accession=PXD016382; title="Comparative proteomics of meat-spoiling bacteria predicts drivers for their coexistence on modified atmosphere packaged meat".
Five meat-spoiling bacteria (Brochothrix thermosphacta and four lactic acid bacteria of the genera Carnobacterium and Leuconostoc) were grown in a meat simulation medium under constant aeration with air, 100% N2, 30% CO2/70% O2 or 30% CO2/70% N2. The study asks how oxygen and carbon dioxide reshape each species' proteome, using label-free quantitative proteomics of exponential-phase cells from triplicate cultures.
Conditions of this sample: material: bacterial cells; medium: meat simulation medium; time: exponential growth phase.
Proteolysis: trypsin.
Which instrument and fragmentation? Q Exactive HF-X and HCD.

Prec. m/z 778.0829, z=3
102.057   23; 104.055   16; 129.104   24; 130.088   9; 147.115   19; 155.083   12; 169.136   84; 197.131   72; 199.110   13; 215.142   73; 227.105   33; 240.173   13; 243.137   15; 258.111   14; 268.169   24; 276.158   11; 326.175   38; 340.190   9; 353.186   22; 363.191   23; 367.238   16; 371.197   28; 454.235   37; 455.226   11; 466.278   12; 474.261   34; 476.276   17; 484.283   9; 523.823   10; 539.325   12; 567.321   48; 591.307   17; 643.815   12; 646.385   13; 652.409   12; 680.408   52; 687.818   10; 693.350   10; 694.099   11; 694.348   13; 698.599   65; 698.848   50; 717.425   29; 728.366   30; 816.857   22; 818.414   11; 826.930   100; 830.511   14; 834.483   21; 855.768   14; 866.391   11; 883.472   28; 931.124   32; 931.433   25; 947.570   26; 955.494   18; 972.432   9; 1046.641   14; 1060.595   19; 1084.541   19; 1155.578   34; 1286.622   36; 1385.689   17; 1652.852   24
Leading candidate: PVEQLLPGIVMAENIHDISEK 0.90
PTMs: none | Chemical formula: C103H170N26O33S | Theoretical neutral mass: 2331.2144 Da | Mass error: +5.3 ppm | Cleavages seen: 17 of 20 | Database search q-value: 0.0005 | Neutral mass: 2331.227 Da | Residues whose order the peaks leave open: P1-V2, P7-G8, N14-I15
Fragment annotation: y1 at 147.115, y2 at 276.158, y3 at 363.191, y4 at 476.276, y5 at 591.307, y6 at 728.366, y8 at 955.494, y9 at 1084.541, y10 at 1155.578, y11 at 1286.622, y11^2 at 643.815, y12 at 1385.689, y12^2 at 693.350, y15 at 1652.852, y15^2 at 826.930, y16^2 at 883.472, b2 at 197.131, b3 at 326.175, b4 at 454.235, b5 at 567.321, b6 at 680.408, b8 at 834.483, b9 at 947.570, b10 at 1046.641, y1-18 at 129.104, y1-17 at 130.088, y15-17^2 at 818.414, a2 at 169.136, a5 at 539.325, a6 at 652.409, internal PG at 155.083, internal EQ at 258.111, internal LPG at 268.169, internal EQL-18 at 353.186, internal PGIV at 367.238, internal EQL at 371.197, internal EQLL at 484.283, immonium E at 102.057, immonium M at 104.055